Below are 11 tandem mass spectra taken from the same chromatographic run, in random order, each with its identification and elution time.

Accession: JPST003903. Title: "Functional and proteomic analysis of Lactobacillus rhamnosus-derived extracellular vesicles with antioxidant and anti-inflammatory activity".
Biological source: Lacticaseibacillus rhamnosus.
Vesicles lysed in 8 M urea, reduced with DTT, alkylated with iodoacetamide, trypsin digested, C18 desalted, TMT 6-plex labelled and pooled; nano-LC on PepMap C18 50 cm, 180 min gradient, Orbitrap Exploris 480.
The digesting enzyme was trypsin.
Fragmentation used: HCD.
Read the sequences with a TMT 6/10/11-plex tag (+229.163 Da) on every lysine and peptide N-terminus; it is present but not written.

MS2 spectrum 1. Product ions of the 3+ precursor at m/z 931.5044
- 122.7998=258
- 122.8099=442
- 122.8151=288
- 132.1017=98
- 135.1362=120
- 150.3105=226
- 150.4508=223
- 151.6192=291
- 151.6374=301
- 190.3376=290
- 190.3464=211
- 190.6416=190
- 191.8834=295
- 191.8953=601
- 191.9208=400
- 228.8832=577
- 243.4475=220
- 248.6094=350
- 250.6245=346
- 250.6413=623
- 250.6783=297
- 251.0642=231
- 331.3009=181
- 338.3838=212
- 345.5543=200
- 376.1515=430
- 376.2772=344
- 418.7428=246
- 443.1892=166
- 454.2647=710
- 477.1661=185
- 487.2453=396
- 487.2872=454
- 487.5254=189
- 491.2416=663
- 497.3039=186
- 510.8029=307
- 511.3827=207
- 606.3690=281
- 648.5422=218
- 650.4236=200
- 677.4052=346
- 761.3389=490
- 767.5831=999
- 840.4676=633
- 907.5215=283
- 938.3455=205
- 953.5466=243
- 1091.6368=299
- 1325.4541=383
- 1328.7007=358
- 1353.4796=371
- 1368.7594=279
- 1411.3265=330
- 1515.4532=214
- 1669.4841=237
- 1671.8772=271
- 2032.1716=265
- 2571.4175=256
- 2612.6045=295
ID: HLVQEALASGQTPYDIYATEK
Conf.: 99%
Identified fragments: 376.15 -> int. PYD; 376.28 -> y1; 418.74 -> b5^2+; 454.26 -> b6^2+; 510.80 -> b7^2+; 606.37 -> y3; 677.41 -> y4; 840.47 -> y5; 907.52 -> b6; 953.55 -> y6; 1091.64 -> b8; 1328.70 -> y9
Elution time: 125.0 minutes

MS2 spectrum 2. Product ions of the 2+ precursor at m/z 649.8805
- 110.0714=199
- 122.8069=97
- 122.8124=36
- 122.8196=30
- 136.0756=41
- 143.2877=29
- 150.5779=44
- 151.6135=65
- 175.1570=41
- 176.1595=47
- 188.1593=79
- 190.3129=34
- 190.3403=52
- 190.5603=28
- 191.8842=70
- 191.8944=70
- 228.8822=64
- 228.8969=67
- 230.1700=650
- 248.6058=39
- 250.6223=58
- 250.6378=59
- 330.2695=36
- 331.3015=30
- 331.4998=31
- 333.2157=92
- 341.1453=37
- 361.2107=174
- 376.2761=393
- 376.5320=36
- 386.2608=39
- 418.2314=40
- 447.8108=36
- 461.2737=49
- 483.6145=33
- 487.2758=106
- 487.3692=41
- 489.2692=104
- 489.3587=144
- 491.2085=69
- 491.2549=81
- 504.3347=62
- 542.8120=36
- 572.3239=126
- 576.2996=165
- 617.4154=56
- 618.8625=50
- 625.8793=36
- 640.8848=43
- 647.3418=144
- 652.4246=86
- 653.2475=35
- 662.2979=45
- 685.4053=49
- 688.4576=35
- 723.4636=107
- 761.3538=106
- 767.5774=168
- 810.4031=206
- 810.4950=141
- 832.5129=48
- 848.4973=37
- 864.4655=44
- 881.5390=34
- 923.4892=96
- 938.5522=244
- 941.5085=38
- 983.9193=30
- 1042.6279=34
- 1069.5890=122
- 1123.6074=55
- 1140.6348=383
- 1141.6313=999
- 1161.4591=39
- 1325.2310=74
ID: MGASAYLK
Conf.: 99%
Identified fragments: 136.08 -> imm Y; 230.17 -> intact tag; 333.22 -> a1; 361.21 -> b1; 376.28 -> y1; 418.23 -> b2; 461.27 -> a3; 489.27 -> b3; 489.36 -> y2; 576.30 -> b4; 640.88 -> p-H2O^2+; 647.34 -> b5; 652.42 -> y3; 723.46 -> y4; 810.40 -> b6; 810.50 -> y5; 881.54 -> y6; 923.49 -> b7; 938.55 -> y7
Elution time: 82.2 minutes

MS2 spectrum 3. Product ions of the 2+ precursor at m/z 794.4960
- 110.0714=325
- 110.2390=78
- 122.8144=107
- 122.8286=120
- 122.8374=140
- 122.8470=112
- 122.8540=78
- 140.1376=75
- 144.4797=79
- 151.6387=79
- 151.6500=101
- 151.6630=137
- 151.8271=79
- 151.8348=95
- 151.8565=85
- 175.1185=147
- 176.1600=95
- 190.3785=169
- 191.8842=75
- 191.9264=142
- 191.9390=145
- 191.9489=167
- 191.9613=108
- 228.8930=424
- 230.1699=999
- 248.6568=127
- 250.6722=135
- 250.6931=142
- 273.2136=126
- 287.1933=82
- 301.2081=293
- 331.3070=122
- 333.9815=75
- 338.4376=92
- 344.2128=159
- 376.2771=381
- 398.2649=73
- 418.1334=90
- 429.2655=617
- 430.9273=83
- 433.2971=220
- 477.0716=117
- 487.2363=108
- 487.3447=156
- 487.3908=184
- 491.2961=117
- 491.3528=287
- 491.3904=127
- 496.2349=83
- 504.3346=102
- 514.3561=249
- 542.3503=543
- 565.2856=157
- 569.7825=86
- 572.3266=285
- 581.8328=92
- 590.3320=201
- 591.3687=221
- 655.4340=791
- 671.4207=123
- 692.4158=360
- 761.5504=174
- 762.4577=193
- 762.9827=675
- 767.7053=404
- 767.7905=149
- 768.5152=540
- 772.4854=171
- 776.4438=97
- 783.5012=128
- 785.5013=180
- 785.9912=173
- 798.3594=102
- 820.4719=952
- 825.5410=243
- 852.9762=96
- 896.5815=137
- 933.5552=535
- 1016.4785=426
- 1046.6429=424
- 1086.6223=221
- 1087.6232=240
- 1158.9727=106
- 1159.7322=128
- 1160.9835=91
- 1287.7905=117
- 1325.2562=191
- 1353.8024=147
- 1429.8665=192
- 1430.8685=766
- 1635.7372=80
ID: AQILLGATGTGK
Conf.: 99%
Identified fragments: 230.17 -> intact tag; 273.21 -> a1; 301.21 -> b1; 376.28 -> y1; 429.27 -> b2; 433.30 -> y2; 514.36 -> a3; 542.35 -> b3; 591.37 -> y4; 655.43 -> b4; 692.42 -> y5; 768.52 -> b5; 785.50 -> p-H2O^2+; 785.99 -> p-NH3^2+; 820.47 -> y7; 825.54 -> b6; 896.58 -> b7; 933.56 -> y8; 1046.64 -> y9; 1159.73 -> y10; 1287.79 -> y11
Elution time: 104.2 minutes

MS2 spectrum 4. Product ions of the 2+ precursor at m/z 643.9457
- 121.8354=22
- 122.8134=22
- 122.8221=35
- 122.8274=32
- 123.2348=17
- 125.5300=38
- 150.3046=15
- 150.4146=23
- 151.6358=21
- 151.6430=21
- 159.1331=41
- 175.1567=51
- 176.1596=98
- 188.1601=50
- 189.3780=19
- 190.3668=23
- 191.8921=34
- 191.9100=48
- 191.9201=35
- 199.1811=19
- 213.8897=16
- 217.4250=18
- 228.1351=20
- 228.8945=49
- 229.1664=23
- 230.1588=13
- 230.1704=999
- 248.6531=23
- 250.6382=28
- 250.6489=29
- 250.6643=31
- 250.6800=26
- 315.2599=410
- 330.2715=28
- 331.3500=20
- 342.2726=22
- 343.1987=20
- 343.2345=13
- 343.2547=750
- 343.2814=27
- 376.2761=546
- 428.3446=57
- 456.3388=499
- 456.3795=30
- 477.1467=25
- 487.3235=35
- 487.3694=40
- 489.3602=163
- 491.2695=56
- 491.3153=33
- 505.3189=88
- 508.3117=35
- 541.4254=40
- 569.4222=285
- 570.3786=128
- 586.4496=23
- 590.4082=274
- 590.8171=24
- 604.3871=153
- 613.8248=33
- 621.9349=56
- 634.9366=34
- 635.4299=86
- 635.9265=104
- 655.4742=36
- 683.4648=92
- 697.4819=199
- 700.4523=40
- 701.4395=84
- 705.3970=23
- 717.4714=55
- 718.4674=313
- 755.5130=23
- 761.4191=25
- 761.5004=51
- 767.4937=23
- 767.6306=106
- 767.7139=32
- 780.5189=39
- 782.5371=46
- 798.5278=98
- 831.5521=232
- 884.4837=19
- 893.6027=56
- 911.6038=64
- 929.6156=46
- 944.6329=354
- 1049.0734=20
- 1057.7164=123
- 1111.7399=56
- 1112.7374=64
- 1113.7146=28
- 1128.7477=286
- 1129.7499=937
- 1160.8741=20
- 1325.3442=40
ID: ILLQTIK
Conf.: 99%
Identified fragments: 230.17 -> intact tag; 315.26 -> a1; 343.20 -> int. LQT; 343.25 -> b1; 376.28 -> y1; 428.34 -> a2; 456.34 -> b2; 489.36 -> y2; 541.43 -> a3; 569.42 -> b3; 590.41 -> y3; 634.94 -> p-H2O^2+; 635.43 -> p-NH3^2+; 635.93 -> p-NH3^2+ isotope; 697.48 -> b4; 700.45 -> y4-H2O; 701.44 -> y4-NH3; 718.47 -> y4; 780.52 -> b5-H2O; 798.53 -> b5; 831.55 -> y5; 893.60 -> b6-H2O; 944.63 -> y6
Looks chimeric with: LLNIVEK [z=2] - 505.32 -> y2; 570.38 -> b3; 604.39 -> y3; 683.46 -> b4; 717.47 -> y4; 782.54 -> b5
Elution time: 121.1 minutes

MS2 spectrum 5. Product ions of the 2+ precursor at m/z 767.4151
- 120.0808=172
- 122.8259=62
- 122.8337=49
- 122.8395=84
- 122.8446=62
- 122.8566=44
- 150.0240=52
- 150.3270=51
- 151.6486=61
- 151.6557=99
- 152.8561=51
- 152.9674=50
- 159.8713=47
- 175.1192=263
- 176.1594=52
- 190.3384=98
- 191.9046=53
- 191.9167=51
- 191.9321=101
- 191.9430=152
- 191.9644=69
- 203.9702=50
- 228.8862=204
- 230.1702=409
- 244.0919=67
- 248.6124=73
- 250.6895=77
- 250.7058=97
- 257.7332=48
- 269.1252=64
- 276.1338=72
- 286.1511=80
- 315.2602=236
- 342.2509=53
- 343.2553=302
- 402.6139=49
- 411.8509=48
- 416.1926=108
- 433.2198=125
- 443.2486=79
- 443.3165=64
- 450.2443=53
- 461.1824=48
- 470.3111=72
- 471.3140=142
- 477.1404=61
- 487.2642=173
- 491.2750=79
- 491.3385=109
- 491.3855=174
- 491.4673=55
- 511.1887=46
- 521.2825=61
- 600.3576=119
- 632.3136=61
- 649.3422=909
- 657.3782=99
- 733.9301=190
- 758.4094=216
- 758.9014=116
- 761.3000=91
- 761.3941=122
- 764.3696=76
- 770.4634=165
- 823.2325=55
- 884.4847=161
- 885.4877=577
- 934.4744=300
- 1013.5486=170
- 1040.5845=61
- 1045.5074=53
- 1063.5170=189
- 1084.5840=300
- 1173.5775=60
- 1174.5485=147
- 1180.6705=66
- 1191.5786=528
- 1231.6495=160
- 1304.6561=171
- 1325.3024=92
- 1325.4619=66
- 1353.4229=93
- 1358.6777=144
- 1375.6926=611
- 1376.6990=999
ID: IQEGLDQAFQR
Conf.: 99%
Identified fragments: 120.08 -> imm F; 175.12 -> y1; 230.17 -> intact tag; 244.09 -> int. DQ; 276.13 -> int. FQ; 286.15 -> y2-NH3; 315.26 -> a1; 343.26 -> b1; 433.22 -> y3-NH3; 443.32 -> a2; 450.24 -> y3; 471.31 -> b2; 521.28 -> y4; 600.36 -> b3; 632.31 -> y5-NH3; 649.34 -> y5; 657.38 -> b4; 758.41 -> p-H2O^2+; 758.90 -> p-NH3^2+; 764.37 -> y6; 770.46 -> b5; 885.49 -> b6; 934.47 -> y8; 1013.55 -> b7; 1045.51 -> y9-H2O; 1063.52 -> y9; 1084.58 -> b8; 1174.55 -> y10-NH3; 1191.58 -> y10; 1231.65 -> b9
Elution time: 98.6 minutes

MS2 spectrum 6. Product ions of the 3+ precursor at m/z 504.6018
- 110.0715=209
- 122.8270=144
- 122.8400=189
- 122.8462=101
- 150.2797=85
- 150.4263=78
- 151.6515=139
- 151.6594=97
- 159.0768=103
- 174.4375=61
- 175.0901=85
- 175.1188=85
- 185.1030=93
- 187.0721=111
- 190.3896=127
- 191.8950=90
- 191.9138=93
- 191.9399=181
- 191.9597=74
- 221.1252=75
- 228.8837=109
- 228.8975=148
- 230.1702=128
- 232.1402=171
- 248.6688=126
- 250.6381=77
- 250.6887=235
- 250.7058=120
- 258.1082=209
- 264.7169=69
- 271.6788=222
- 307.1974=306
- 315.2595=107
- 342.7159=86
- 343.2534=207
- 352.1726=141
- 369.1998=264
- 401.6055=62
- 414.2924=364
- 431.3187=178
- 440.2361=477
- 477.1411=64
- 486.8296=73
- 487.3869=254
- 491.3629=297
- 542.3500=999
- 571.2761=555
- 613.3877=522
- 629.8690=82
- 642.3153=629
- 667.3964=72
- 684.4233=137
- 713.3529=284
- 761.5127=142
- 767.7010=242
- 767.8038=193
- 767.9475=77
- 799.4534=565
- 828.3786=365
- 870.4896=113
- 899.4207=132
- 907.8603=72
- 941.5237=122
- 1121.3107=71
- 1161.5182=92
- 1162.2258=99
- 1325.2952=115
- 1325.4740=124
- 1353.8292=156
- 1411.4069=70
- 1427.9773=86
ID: IAQAADAAMAHGR
Conf.: 99%
Identified fragments: 110.07 -> imm H; 159.08 -> int. AD-CO; 175.12 -> y1; 185.10 -> y3^2+; 187.07 -> int. AD; 230.17 -> intact tag; 232.14 -> y2; 258.11 -> int. AAD; 315.26 -> a1; 343.25 -> b1; 352.17 -> y3-NH3; 369.20 -> y3; 414.29 -> b2; 440.24 -> y4; 542.35 -> b3; 571.28 -> y5; 613.39 -> b4; 642.32 -> y6; 667.40 -> b5-NH3; 684.42 -> b5; 713.35 -> y7; 799.45 -> b6; 828.38 -> y8; 870.49 -> b7; 899.42 -> y9; 941.52 -> b8
Elution time: 64.1 minutes

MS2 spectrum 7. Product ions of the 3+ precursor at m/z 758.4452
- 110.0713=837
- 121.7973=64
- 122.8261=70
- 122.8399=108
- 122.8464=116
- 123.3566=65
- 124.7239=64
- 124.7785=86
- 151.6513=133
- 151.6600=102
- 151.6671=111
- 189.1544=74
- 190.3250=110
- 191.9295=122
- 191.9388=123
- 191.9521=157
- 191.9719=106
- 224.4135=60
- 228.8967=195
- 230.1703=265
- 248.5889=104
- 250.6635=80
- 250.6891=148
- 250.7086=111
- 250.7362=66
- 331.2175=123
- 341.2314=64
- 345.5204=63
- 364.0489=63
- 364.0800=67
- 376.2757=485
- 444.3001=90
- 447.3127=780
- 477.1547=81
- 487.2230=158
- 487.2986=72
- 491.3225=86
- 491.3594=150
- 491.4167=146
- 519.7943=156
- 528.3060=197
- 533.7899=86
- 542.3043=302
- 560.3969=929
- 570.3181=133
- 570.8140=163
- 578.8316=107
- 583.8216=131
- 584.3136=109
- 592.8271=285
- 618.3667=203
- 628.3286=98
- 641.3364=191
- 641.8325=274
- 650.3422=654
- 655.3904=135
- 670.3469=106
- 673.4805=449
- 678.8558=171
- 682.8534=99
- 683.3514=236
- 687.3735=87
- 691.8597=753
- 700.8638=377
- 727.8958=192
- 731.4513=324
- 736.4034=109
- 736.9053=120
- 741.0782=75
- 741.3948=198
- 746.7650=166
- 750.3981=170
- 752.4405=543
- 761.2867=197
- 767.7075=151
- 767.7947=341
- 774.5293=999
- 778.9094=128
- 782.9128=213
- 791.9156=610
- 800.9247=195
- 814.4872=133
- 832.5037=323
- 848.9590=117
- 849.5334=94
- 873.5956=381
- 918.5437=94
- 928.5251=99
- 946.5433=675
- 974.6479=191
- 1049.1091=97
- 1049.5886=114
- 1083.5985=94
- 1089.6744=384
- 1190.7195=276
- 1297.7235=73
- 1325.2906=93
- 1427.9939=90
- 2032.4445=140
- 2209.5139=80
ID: TISSITNHTDTVTILAK
Conf.: 99%
Identified fragments: 110.07 -> imm H; 230.17 -> intact tag; 331.22 -> b1; 376.28 -> y1; 444.30 -> b2; 447.31 -> y2; 533.79 -> b8-NH3^2+; 542.30 -> b8^2+; 560.40 -> y3; 583.82 -> b9-H2O^2+; 584.31 -> b9-NH3^2+; 592.83 -> b9^2+; 618.37 -> b4; 641.34 -> b10-H2O^2+; 641.83 -> b10-NH3^2+; 650.34 -> b10^2+; 655.39 -> y10-H2O^2+; 673.48 -> y4; 691.86 -> b11-H2O^2+; 700.86 -> b11^2+; 731.45 -> b5; 741.39 -> b12-H2O^2+; 750.40 -> b12^2+; 752.44 -> p-H2O^3+; 774.53 -> y5; 791.92 -> b13-H2O^2+; 800.92 -> b13^2+; 814.49 -> b6-H2O; 832.50 -> b6; 848.96 -> b14-NH3^2+; 873.60 -> y6; 918.54 -> a7; 928.53 -> b7-H2O; 946.54 -> b7; 974.65 -> y7; 1083.60 -> b8; 1089.67 -> y8; 1190.72 -> y9
Elution time: 107.6 minutes

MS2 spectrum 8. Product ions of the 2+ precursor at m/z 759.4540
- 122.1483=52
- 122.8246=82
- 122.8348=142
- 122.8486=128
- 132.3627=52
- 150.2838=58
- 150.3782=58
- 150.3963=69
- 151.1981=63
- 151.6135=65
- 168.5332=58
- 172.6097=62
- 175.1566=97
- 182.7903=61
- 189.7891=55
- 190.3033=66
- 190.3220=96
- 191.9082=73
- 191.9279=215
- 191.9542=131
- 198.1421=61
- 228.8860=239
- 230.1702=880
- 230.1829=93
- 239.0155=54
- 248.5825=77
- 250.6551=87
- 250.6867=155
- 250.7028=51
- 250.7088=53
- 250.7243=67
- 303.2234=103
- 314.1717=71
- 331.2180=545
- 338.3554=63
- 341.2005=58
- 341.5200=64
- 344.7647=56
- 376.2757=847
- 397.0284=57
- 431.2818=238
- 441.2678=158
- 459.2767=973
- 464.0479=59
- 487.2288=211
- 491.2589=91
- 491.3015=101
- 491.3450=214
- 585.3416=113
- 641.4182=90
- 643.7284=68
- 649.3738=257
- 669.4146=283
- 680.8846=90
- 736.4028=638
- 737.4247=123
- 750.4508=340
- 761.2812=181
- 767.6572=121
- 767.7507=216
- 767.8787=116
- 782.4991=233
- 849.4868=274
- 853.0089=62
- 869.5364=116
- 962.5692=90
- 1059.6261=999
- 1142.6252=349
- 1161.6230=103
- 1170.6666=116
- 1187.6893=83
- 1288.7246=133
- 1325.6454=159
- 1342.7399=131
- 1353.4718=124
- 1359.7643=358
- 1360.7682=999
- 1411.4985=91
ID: TQPLISGTDK
Conf.: 99%
Identified fragments: 230.17 -> intact tag; 303.22 -> a1; 331.22 -> b1; 376.28 -> y1; 431.28 -> a2; 441.27 -> b2-H2O; 459.28 -> b2; 491.30 -> y2; 585.34 -> y9-H2O^2+; 641.42 -> a4; 649.37 -> y4; 669.41 -> b4; 736.40 -> y5; 750.45 -> p-H2O^2+; 782.50 -> b5; 849.49 -> y6; 869.54 -> b6; 962.57 -> y7; 1059.63 -> y8; 1142.63 -> b9; 1170.67 -> y9-NH3; 1187.69 -> y9
Elution time: 71.8 minutes

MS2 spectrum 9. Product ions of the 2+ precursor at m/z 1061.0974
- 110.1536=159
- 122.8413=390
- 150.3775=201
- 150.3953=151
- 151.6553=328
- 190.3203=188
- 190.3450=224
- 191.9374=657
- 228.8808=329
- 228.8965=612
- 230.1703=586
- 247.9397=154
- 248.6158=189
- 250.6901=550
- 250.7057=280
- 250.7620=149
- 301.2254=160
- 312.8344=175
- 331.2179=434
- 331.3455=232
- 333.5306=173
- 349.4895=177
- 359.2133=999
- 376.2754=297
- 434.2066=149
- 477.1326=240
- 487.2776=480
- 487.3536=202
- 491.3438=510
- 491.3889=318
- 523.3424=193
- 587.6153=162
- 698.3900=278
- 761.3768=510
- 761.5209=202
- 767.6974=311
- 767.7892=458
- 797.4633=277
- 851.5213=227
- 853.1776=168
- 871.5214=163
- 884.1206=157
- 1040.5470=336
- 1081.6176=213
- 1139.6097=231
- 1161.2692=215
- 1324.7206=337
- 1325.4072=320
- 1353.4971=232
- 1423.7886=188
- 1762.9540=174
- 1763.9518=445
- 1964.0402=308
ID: EPLEVGADVMAGSLFK
Conf.: 90%
Identified fragments: 230.17 -> intact tag; 331.22 -> a1; 359.21 -> b1; 376.28 -> y1; 523.34 -> y2; 698.39 -> b4; 797.46 -> b5; 851.52 -> y6; 1040.55 -> b8; 1081.62 -> y8; 1139.61 -> b9; 1324.72 -> y11; 1423.79 -> y12; 1762.95 -> y15
Elution time: 148.6 minutes

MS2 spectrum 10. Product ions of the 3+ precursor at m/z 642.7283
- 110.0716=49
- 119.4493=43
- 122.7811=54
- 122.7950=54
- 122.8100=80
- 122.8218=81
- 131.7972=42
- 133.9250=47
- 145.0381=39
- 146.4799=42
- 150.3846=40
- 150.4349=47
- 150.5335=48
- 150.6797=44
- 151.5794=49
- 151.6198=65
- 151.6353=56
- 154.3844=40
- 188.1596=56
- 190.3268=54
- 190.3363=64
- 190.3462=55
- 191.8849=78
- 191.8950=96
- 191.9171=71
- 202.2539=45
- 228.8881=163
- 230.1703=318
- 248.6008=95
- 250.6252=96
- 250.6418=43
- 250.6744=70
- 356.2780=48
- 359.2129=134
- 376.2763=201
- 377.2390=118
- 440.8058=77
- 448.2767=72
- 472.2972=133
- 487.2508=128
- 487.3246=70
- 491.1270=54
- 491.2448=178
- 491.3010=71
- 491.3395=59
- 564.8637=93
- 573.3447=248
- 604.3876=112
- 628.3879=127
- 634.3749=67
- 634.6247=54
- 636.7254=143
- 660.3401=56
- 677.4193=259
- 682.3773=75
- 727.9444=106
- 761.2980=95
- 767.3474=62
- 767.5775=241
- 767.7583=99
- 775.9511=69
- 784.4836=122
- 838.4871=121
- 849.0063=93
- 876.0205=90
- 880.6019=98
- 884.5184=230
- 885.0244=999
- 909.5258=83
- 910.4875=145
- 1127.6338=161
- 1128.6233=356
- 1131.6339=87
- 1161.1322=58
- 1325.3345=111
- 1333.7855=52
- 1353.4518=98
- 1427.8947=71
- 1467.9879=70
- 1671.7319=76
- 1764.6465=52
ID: ELTPQTFFKK
Conf.: 99%
Identified fragments: 230.17 -> intact tag; 359.21 -> b1; 376.28 -> y1; 440.81 -> y3^2+; 472.30 -> b2; 564.86 -> y5^2+; 573.34 -> b3; 636.73 -> p-H2O^3+; 677.42 -> y7^2+; 727.94 -> y8^2+; 775.95 -> b9^2+; 784.48 -> y9^2+; 880.60 -> y3
Elution time: 119.2 minutes

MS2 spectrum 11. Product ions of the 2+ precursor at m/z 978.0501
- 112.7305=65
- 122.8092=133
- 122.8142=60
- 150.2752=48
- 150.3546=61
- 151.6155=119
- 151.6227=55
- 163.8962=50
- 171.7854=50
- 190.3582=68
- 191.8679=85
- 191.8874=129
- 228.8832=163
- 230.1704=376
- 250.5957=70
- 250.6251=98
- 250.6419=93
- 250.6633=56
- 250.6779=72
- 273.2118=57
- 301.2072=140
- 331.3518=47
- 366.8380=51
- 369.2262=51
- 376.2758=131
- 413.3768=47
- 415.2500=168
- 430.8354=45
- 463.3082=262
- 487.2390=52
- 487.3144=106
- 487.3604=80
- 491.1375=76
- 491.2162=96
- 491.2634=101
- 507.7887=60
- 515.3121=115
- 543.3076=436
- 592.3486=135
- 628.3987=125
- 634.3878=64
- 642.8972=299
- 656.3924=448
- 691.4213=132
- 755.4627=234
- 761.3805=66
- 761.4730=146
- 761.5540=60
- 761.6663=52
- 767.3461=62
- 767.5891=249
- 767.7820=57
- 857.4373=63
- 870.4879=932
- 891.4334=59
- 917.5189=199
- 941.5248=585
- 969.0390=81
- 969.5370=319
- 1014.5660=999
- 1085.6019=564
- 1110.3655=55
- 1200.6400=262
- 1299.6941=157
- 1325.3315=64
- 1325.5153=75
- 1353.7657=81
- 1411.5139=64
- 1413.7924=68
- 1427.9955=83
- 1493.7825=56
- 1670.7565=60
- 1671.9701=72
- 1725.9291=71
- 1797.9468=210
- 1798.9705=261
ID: ANQLVDAPPEVESK
Conf.: 99%
Identified fragments: 230.17 -> intact tag; 273.21 -> a1; 301.21 -> b1; 376.28 -> y1; 415.25 -> b2; 463.31 -> y2; 507.79 -> y7^2+; 515.31 -> a3; 543.31 -> b3; 592.35 -> y3; 628.40 -> a4; 656.39 -> b4; 691.42 -> y4; 755.46 -> b5; 870.49 -> b6; 917.52 -> y6; 941.52 -> b7; 969.04 -> p-H2O^2+; 969.54 -> p-NH3^2+; 1014.57 -> y7; 1085.60 -> y8; 1200.64 -> y9; 1299.69 -> y10
Elution time: 90.3 minutes